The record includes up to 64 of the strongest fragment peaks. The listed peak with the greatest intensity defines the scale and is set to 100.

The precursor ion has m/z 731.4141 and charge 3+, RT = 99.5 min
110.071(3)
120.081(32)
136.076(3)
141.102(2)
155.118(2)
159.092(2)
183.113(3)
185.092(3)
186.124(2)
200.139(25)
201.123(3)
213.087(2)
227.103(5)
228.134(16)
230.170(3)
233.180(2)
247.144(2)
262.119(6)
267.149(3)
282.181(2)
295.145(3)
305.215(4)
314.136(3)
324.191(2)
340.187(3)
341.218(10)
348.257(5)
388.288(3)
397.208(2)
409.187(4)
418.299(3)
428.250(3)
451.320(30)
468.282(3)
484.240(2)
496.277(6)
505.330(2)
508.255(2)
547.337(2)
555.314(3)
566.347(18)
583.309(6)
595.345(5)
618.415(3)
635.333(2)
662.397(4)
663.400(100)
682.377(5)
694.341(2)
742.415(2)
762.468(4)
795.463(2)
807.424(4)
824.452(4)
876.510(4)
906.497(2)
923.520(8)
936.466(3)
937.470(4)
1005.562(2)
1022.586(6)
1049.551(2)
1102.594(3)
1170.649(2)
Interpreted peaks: 120.081 = imm(F), 183.113 = int IS-H2O, 185.092 = int SP, 200.139 = a(2), 201.123 = int IS, 213.087 = int PD, 227.103 = int PE, 228.134 = b(2), 247.144 = int VF, 262.119 = int FN, 267.149 = int FF-CO, 295.145 = int FF, 305.215 = cleaved tag, 314.136 = int SPE, 324.191 = b(3)-NH3, 340.187 = int PEL, 341.218 = b(3), 397.208 = int PELG, 409.187 = int FFN, 428.250 = b(4), 451.320 = y(1), 496.277 = int PELGV, 508.255 = int VFFN, 566.347 = y(2), 595.345 = int PELGVV, 663.400 = y(3), 762.468 = y(4), 807.424 = b(8)-NH3, 824.452 = b(8), 876.510 = y(5), 906.497 = b(9)-NH3, 923.520 = b(9), 1005.562 = b(10)-NH3, 1022.586 = b(10), 1170.649 = y(7)
Possible peptides:
1. NLISPELGVVFFNVPDK[+304.2071] | secure
Chemical formula: C97[13C]7H163N21[15N]2O28
Calculated monoisotopic mass: 2191.2213 Da
Intensity explained: 80%
Bond coverage: 11 of 16
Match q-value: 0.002
Order taken from the database: N1-L2, P5-G8

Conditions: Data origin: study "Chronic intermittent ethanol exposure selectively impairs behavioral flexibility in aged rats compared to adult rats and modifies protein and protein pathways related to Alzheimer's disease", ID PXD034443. The sample analysed here came from Rattus norvegicus. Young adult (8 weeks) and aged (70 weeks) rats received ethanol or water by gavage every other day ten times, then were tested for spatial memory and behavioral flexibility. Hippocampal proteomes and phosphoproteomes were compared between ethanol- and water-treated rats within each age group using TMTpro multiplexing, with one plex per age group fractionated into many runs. Experimental condition: material: hippocampus; time: aged (70 weeks old at start); tmt mix: ethanol gavage and water gavage rats; fraction: 8. The proteins underwent trypsin digestion. The instrument used was Q Exactive HF.